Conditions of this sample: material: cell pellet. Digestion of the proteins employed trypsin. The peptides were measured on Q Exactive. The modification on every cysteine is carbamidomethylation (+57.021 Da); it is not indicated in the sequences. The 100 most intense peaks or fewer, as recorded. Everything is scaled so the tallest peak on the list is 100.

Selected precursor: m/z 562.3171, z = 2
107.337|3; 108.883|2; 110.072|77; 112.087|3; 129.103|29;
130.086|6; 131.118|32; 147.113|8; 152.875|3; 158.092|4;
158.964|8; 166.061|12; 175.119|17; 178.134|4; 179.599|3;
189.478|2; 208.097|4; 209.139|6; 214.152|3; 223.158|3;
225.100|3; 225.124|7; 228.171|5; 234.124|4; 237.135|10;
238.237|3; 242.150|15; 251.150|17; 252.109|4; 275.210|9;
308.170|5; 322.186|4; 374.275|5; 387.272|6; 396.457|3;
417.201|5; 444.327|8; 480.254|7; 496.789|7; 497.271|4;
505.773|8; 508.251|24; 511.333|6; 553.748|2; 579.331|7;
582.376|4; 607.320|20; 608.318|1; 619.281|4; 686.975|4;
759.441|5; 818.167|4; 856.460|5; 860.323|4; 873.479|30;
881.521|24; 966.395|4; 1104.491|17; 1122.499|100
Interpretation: LHNKEDLVR [near certain, 98%]
PTMs: none
Error: +4.5 ppm
Matched intensity: 27%
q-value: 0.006
Source protein: Signal recognition particle-docking protein FtsY (HMPREF9195_01716, A0AA87NNT8)
Protein positions: 183-191
Assigned peaks:
* 110.072 = immonium H
* 873.479 = y(7)
* 251.150 = b(2)
* 175.119 = y(1)
* 505.773 = y(8)++
* 387.272 = y(3)
* 856.460 = y(7)-NH3
* 759.441 = y(6)
* 158.092 = y(1)-NH3
* 223.158 = a(2)
* 112.087 = immonium R-NH3
Probable second peptide in the scan: LQGEIAHVKK, 2+, precursor 561.84. Ions: y(1) 147.113, b(2) 242.150, y(2) 275.210, y(3) 374.275, y(4) 511.333, y(5) 582.376, y(8) 881.521